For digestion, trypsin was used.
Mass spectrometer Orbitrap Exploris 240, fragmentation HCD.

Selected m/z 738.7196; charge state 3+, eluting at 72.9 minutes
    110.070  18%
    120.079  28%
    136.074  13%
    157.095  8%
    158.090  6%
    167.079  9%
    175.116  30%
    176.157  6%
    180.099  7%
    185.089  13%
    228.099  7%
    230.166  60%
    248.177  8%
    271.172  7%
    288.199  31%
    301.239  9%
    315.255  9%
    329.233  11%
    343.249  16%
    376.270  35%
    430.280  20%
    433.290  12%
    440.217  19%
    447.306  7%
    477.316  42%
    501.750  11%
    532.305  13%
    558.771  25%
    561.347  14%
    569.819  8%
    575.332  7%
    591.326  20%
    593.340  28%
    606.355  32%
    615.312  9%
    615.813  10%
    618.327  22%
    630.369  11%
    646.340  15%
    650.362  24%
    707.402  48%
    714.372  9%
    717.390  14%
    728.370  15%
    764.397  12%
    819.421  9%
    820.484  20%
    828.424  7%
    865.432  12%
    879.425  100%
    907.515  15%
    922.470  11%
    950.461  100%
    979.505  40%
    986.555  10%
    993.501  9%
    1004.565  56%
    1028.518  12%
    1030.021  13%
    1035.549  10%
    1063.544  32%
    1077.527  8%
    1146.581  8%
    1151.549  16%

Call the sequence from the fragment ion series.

Precursor: m/z 738.7196; charge: 3+; neutral mass: 2213.137 Da.

The y series goes from the C-terminus, and its starting value is water plus a proton (19.018):
y1 376.270: +357.252 = K(+229.16)
y2 477.316: +101.046 = T
y3 606.355: +129.039 = E
y4 707.402: +101.047 = T
y5 820.484: +113.082 = L/I
y6 907.515: +87.031 = S
y7 1004.565: +97.050 = P
Taking the last y ion from MH+ leaves 1209.58 = a gap, left open

b ions read from the N-terminal end; the starting point is a proton (1.007):
b1 343.249: +342.242 = L/I with the terminal +229.16
b2 430.280: +87.031 = S
b3 593.340: +163.060 = Y
b4 650.362: +57.022 = G
b5 764.397: +114.035 = N
b6 879.425: +115.028 = D
b7 950.461: +71.036 = A
b8 1063.544: +113.083 = L/I

Across the two ladders, b 1063.544 to the complement of y 1004.565: 147.04 = M(+15.99)

This spectrum was matched to (+229.16)-ISYGNDALM(+15.99)PSLTETK(+229.16), which has a computed mass of 2213.166 Da. The masses do not tell L from I, so that choice is not read from the ladders.

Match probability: 99%
Matched peaks: 879.425 -> b(6); 950.461 -> b(7); 230.166 -> intact tag; 1004.565 -> y(7); 707.402 -> y(4); 477.316 -> y(2); 376.270 -> y(1); 1063.544 -> b(8); 606.355 -> y(3); 593.340 -> b(3); 650.362 -> b(4); 820.484 -> y(5); 430.280 -> b(2); 343.249 -> b(1); 907.515 -> y(6); 717.390 -> parent-CH4SO+++; 136.074 -> imm Y; 185.089 -> int(PS); 764.397 -> b(5); 922.470 -> a(7); 986.555 -> y(7)-H2O; 1035.549 -> a(8); 167.079 -> int(PS-H2O); 315.255 -> a(1); 157.095 -> int(PS-CO); 1146.581 -> b(9)-CH4SO; 575.332 -> b(3)-H2O